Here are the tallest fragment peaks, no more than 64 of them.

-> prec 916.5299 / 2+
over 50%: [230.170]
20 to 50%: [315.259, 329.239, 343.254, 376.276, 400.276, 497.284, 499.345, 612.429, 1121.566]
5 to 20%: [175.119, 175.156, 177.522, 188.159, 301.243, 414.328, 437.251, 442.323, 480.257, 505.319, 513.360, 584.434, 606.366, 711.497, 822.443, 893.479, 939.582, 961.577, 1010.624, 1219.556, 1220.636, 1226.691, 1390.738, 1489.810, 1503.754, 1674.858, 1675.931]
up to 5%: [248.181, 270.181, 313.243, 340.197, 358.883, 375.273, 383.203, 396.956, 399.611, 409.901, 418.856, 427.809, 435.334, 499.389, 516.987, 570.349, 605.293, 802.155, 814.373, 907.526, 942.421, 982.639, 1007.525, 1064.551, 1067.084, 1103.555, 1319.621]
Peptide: [TMT6plex]-LVGIVGGNASETEK[TMT6plex] (confident)
Modified residues: a TMT 6/10/11-plex tag on the N-terminus and a TMT 6/10/11-plex tag on K14; Elemental formula: C74[13C]8H140N18[15N]2O26; Monoisotopic mass: 1831.0457 Da; Precursor error: -0.2 ppm; Backbone bonds with an ion: 12 of 13; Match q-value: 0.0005; Source protein: A-kinase anchor protein 9 (Akap9, Q70FJ1); Position in protein: 2582-2595
Matched peaks: 230.170: cleaved tag; 343.254: b1; 612.429: b4; 499.345: b3; 1121.566: y9; 376.276: y1; 315.259: a1; 442.323: b2; 1220.636: y10; 606.366: y3; 584.434: a4; 711.497: b5; 1489.810: y13; 1390.738: y12; 822.443: y5; 505.319: y2; 939.582: b8; 1010.624: b9; 893.479: y6; 414.328: a2; 1226.691: b11; 1064.551: y8; 1103.555: y9-H2O; 907.526: parent-H2O++; 270.181: int VGI; 1007.525: y7

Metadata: Derived from Mus musculus. Sample details: strain: C57BL/6J; genotype: wild type. Proteolysis was carried out with trypsin. Spectra from Orbitrap Fusion Lumos.